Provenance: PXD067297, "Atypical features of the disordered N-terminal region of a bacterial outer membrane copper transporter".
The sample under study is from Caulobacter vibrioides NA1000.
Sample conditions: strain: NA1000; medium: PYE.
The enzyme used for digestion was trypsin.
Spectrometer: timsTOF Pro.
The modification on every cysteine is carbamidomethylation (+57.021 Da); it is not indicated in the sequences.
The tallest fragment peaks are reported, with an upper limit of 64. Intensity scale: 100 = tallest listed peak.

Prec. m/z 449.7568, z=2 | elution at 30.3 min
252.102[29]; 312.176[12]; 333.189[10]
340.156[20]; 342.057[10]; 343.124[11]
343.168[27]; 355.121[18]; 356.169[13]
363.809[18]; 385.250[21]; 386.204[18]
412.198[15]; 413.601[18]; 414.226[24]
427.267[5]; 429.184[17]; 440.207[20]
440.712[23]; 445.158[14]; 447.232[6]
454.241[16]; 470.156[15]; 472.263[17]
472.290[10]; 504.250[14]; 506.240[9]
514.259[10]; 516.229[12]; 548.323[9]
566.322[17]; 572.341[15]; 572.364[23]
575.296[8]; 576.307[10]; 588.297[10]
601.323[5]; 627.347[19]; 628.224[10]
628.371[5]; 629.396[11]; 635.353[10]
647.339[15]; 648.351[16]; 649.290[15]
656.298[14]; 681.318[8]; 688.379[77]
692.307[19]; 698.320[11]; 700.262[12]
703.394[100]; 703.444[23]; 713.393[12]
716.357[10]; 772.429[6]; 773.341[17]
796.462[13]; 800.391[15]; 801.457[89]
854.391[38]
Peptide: PLIAGNWK [high, 99%]
Chemical formula: C43H67N11O10
Theoretical neutral mass: 897.5072 Da
Explained intensity: 22%
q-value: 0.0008
Measured neutral mass: 897.499 Da
Residues the ladder does not order: W7-K8
Fragment annotation:
* 333.189 = y2
* 447.232 = y3
* 504.250 = y4
* 575.296 = y5
* 688.379 = y6
* 801.457 = y7
* 566.322 = b6
* 548.323 = b6-H2O
* 429.184 = int(AGNW)